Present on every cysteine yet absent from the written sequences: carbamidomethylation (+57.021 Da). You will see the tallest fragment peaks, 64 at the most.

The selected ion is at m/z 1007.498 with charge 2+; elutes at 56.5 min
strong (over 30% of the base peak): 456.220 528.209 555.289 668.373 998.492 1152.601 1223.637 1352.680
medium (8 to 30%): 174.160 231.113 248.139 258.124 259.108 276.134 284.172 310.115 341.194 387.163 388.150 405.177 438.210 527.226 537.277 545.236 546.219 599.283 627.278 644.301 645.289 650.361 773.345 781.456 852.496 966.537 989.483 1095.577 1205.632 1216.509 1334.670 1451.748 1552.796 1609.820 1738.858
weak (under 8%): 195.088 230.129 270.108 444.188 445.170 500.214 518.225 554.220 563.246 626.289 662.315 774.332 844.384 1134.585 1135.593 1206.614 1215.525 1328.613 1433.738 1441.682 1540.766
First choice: QFEGTVEAGENAIIVN(+0.98)GHK
Match confidence: confident, 99%
Modifications: deamidation on N16
Chemical formula: C87H136N24O31
Intensity explained: 82%
Bond coverage: 16 of 18
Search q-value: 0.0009
Stretches of unproven order: Q1-F2, H18-K19
Assignments: 195.088 (internal GH), 248.139 (a2), 258.124 (b2-H2O), 259.108 (b2-NH3), 276.134 (b2), 284.172 (y2), 310.115 (internal N(+0.98)GH), 341.194 (y3), 387.163 (b3-H2O), 388.150 (b3-NH3), 405.177 (b3), 438.210 (y4-H2O), 444.188 (b4-H2O), 445.170 (b4-NH3), 456.220 (y4), 545.236 (b5-H2O), 546.219 (b5-NH3), 555.289 (y5), 563.246 (b5), 644.301 (b6-H2O), 645.289 (b6-NH3), 662.315 (b6), 668.373 (y6), 773.345 (b7-H2O), 774.332 (b7-NH3), 781.456 (y7), 844.384 (b8-H2O), 852.496 (y8), 966.537 (y9), 998.492 (prec-H2O++), 1095.577 (y10), 1134.585 (y11-H2O), 1135.593 (y11-H2O isotope), 1152.601 (y11), 1205.632 (y12-H2O), 1206.614 (y12-NH3), 1215.525 (b12-H2O), 1216.509 (b12-NH3), 1223.637 (y12), 1328.613 (b13-H2O), 1334.670 (y13-H2O), 1352.680 (y13), 1433.738 (y14-H2O), 1451.748 (y14), 1540.766 (b15-H2O), 1552.796 (y15), 1609.820 (y16), 1738.858 (y17)

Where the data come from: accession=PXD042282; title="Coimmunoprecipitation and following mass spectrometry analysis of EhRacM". Sample organism: Entamoeba histolytica HM-1:IMSS. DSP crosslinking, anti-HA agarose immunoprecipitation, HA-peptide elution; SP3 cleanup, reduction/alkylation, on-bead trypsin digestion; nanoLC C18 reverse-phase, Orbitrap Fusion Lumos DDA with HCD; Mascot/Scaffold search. Sample details: strain: HM-1:IMSS; material: trophozoites; genotype: HA-EhRacM overexpression; treatment: DSP crosslinking; medium: BIS medium; extract: anti-HA co-immunoprecipitation eluate. Enzyme used for proteolysis: trypsin. The mass spectrometer was Orbitrap Fusion Lumos.